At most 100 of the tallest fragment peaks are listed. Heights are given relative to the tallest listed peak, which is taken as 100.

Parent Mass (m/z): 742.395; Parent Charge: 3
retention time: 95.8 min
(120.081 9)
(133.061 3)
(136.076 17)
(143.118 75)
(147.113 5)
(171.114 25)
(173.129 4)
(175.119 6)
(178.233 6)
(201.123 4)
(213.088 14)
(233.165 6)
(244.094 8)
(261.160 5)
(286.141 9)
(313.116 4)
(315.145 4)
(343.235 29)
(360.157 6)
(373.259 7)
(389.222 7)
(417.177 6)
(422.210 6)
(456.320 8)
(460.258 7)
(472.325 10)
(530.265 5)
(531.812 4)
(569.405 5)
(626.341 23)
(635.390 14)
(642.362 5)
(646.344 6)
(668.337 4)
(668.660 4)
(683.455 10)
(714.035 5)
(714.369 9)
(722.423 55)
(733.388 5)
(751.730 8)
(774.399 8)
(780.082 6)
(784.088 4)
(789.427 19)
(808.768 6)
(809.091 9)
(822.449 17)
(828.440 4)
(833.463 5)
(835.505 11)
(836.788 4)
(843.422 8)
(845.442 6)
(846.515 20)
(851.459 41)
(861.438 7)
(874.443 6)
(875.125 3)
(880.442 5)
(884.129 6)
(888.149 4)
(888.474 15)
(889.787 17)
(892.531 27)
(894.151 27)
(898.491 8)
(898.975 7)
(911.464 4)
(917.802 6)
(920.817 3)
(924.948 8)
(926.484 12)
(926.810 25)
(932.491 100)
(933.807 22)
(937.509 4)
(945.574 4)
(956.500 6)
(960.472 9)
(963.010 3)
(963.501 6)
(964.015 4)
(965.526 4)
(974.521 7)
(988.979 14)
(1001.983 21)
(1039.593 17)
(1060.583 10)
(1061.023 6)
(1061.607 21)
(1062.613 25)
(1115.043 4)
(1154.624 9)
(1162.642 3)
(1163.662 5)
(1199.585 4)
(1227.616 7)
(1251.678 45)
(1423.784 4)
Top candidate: FIQAWQSLPDFGISYVVVR (prob. 0.90)
Modifications: none | Elemental formula: C107H157N25O27 | Matched intensity: 28% | Bonds covered: 16 of 18 | Neutral mass: 2224.163 Da | Order not shown by the fragments: F1-I2
Annotation: 175.119: y1, 373.259: y3, 472.325: y4, 635.390: y5, 722.423: y6, 835.505: y7, 892.531: y8, 1039.593: y9, 1154.624: y10, 1251.678: y11, 626.341: y11++, 261.160: b2, 389.222: b3, 460.258: b4, 646.344: b5, 774.399: b6, 861.438: b7, 974.521: b8, 843.422: b7-H2O, 956.500: b8-H2O, 233.165: a2, 360.157: PDF internal, 417.177: PDFG internal, 530.265: PDFGI internal, 120.081: imm(F), 136.076: imm(Y)

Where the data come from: Digestion: trypsin. The peptide ions were fragmented by HCD; the mass spectrometer was Orbitrap Fusion Lumos.